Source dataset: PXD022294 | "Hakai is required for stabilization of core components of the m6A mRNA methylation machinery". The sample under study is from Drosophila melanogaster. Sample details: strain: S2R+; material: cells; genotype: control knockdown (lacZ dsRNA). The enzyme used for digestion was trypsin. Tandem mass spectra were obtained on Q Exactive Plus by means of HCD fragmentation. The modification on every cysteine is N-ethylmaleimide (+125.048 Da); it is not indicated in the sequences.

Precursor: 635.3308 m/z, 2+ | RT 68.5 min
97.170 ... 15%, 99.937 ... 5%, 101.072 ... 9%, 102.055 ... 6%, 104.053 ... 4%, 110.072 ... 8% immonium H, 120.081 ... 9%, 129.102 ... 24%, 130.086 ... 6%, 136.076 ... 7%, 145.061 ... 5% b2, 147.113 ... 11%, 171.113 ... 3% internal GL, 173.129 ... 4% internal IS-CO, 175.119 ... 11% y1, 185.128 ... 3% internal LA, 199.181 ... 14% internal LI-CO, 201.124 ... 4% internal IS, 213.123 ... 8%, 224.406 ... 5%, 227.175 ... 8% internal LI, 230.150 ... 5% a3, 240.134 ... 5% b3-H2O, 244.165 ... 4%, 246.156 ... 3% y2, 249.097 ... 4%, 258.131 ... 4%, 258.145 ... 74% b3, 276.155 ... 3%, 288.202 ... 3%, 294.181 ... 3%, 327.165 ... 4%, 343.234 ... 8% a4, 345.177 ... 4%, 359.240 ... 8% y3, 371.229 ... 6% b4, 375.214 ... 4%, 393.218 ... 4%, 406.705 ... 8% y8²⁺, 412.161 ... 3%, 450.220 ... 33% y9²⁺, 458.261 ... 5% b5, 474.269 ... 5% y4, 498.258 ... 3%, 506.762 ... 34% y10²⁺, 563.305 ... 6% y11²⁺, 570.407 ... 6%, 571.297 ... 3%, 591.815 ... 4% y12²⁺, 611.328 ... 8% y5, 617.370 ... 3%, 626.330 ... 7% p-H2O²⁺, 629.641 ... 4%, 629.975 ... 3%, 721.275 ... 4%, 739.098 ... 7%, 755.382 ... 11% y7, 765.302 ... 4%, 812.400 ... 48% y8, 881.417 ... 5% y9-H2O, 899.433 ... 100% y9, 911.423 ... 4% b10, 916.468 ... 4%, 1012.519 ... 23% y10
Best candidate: SGLISGGSHDLAR
Conf.: firm, 99%
Mass error: -0.2 ppm | Explained intensity: 72% | Bonds covered: 11 of 12 | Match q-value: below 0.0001 | Protein: Structural maintenance of chromosomes protein (SMC1, Q9VCD8) | Residues whose order the peaks leave open: G7-S8